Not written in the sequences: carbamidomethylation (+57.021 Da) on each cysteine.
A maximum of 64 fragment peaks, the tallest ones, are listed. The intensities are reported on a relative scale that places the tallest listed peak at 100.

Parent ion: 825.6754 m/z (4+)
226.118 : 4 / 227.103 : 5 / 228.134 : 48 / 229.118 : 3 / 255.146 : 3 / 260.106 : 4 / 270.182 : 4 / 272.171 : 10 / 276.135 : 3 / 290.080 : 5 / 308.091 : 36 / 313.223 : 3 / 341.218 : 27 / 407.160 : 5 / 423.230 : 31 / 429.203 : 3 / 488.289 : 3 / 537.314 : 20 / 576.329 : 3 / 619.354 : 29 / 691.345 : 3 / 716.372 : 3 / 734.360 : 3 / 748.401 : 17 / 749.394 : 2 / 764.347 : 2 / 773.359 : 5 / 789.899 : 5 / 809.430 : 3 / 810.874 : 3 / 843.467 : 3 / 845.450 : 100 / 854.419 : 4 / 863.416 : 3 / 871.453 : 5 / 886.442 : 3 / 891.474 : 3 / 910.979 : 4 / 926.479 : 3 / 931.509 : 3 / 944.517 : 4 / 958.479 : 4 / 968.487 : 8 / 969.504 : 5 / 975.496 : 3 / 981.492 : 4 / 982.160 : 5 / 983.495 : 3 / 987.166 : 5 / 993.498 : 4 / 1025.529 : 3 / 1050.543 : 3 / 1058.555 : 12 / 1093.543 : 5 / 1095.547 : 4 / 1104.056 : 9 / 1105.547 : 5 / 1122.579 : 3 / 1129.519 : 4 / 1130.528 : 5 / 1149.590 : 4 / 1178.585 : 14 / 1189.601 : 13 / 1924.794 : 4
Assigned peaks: 272.171 -> y2, 619.354 -> y5, 748.401 -> y6, 845.450 -> y7, 423.230 -> y7^2+, 944.517 -> y8, 1058.555 -> y9, 1189.601 -> y10, 716.372 -> y12^2+, 789.899 -> y13^2+, 854.419 -> y14^2+, 910.979 -> y15^2+, 968.487 -> y16^2+, 1104.056 -> y19^2+, 987.166 -> y25^3+, 228.134 -> b2, 341.218 -> b3, 488.289 -> b4, 1178.585 -> b20^2+, 255.146 -> y2-NH3, 1095.547 -> y19-NH3^2+, 983.495 -> b17-NH3^2+, 313.223 -> a3, 227.103 -> internal PE, 229.118 -> internal LD, 276.135 -> internal FQ
Peptide candidates:
* [+43.0058]-LAIFSDKFQTGLDLEFNKMNVPESFLPR | 85%
Modified residues: carbamylation on the N-terminus; Formula: C151H231N37O44S; Calculated monoisotopic mass: 3298.6696 Da; Precursor mass error: +0.9 ppm; Cleavages seen: 16 of 27; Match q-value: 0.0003; From protein: Vitellogenin (NEMVEDRAFT_v1g205229, A7S177); Species: Nematostella vectensis; Residues whose order the peaks leave open: L1-A2, S5-Q9, T10-L12, N17-K18, S24-L26, P27-R28

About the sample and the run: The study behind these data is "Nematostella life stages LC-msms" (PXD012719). The sample was obtained from Nematostella vectensis. Cleaved with trypsin. Spectra were acquired by HCD fragmentation; the instrument was Q Exactive.